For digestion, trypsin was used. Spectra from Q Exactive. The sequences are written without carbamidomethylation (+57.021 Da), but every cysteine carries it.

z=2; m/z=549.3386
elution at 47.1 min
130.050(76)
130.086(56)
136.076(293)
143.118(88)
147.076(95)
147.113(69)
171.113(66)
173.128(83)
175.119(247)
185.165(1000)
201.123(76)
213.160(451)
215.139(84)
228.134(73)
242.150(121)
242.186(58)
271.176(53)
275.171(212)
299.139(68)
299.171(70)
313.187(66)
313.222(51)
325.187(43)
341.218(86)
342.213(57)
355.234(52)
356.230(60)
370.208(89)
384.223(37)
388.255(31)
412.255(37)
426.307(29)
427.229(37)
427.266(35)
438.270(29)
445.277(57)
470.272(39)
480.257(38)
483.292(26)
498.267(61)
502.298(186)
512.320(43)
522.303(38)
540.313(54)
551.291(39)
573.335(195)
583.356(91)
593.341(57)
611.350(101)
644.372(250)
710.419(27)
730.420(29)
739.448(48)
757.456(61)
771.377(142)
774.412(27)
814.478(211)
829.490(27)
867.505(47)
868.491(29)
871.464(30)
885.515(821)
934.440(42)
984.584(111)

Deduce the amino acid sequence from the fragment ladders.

In neutral form, the 2+ precursor at m/z 549.3386 has a mass of 1096.663 Da.

Beginning at water plus a proton (19.018), read the y ions from the C-terminus:
y1 147.076: +128.058 = Q
y2 275.171: +128.095 = K
y3 388.255: +113.084 = L/I
y4 445.277: +57.022 = G
y5 502.298: +57.021 = G
y6 573.335: +71.037 = A
y7 644.372: +71.037 = A
y8 757.456: +113.084 = L/I
y9 814.478: +57.022 = G
y10 885.515: +71.037 = A
y11 984.584: +99.069 = V
Going from the last y ion to the whole peptide (MH+): 113.09 = L/I

b series (read from the N-terminus; start 1.007, a proton):
b2 213.160: +212.153 = a gap consistent with L/I + V
b? 341.218: +128.058 = a gap consistent with Q, or A + G
b? 710.419: +369.201 = an unread stretch
Gap from the last b ion to MH+ - H2O: 369.24 = an unread stretch

The peptide that matches is IVAGLAAGGLKQ, with a calculated mass of 1096.660 Da. These steps cannot tell L from I.

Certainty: 99%
Fragment ions:
185.165 a2
885.515 y10
213.160 b2
644.372 y7
275.171 y2
814.478 y9
573.335 y6
502.298 y5
242.150 internal-AGL
984.584 y11
147.076 y1
143.118 internal-VA-CO
341.218 b4
130.050 y1-NH3
228.134 internal-VAG
299.171 internal-AGGL
313.187 internal-AGLA
171.113 internal-VA
757.456 y8
356.230 internal-GGLK
242.186 internal-LK
445.277 y4
313.222 a4
427.266 y4-H2O
388.255 y3
868.491 y10-NH3
710.419 b9